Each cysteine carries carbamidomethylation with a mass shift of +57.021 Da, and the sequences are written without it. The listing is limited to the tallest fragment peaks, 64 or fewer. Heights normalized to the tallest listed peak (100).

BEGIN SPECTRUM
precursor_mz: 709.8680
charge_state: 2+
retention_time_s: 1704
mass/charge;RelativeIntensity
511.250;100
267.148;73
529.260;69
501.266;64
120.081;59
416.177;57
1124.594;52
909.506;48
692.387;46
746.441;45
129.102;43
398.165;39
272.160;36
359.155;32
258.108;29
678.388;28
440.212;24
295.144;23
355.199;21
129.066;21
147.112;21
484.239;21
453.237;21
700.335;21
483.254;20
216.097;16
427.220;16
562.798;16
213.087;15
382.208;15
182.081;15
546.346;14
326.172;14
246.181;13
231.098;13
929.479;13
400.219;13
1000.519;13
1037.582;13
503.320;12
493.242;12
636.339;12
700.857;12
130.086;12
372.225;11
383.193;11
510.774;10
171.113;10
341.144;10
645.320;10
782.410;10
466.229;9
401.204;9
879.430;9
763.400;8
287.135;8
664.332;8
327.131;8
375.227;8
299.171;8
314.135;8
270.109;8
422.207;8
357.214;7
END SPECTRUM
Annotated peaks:
y1 +K 147.112
y2 +V 246.181
y3 +E 375.227
y4 +K 503.320
y7 +GSV 746.441
y8 +Y 909.506
y10 +SQ 1124.594
y10^2 562.798
y11^2 +F 636.339
b2 +FF 295.144
y1-H2O 129.102
y1-NH3 130.086
y3-H2O 357.214
y9-NH3^2 510.774
a2 267.148
precursor-H2O^2 700.857
int GSVK 372.225
imm F 120.081
Best hit: FFSQYGSVKEVK (secure, 99%)
Modified residues: none
Elemental formula: C67H99N15O19
Precursor error: -1.9 ppm
Matched intensity: 33%
Precursor neutral mass: 1417.721 Da
Order not fixed by the main ion series: S3-Q4, G6-V8

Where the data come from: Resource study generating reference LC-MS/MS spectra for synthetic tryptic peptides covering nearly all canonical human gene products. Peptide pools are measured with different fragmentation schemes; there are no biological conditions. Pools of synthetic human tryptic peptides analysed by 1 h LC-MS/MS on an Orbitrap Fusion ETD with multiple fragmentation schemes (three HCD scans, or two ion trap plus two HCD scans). Sample details: run type: standard. Fragmentation was done with HCD. Source: synthetic peptides.